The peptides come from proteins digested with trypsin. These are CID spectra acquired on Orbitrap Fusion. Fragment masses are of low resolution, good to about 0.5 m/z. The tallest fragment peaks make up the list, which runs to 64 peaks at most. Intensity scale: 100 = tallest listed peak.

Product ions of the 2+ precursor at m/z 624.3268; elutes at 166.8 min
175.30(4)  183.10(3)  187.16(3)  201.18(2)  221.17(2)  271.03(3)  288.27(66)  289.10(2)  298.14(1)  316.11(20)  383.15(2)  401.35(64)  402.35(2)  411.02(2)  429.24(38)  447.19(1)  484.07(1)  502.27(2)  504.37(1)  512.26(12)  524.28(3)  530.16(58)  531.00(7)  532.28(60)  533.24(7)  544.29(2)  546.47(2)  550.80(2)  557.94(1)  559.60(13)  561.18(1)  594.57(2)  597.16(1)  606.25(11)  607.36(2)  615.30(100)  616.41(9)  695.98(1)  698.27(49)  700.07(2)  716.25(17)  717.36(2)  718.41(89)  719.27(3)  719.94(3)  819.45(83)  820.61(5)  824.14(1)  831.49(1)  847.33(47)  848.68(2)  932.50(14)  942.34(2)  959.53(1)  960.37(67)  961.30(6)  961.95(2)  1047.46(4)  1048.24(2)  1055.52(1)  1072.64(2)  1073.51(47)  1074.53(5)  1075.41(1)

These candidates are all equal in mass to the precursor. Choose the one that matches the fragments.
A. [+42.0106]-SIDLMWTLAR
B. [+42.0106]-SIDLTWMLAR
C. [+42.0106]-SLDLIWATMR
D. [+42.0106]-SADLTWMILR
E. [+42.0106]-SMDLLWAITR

D.

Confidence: 99%
Matched peaks: 615.30 -> p-H2O++, 718.41 -> y5, 819.45 -> y6, 960.37 -> b8, 288.27 -> y2, 401.35 -> y3, 532.28 -> y4, 530.16 -> b5, 698.27 -> b6-H2O, 1073.51 -> b9, 847.33 -> b7, 429.24 -> b4, 316.11 -> b3, 716.25 -> b6, 932.50 -> y7, 559.60 -> y9++, 512.26 -> b5-H2O, 533.24 -> y4 isotope, 531.00 -> b5 isotope, 961.30 -> b8 isotope, 1074.53 -> b9 isotope, 820.61 -> y6 isotope, 1047.46 -> y8, 524.28 -> y8++, 719.27 -> y5 isotope, 183.10 -> b2-H2O, 942.34 -> b8-H2O, 502.27 -> a5, 402.35 -> y3 isotope, 411.02 -> b4-H2O, 717.36 -> b6 isotope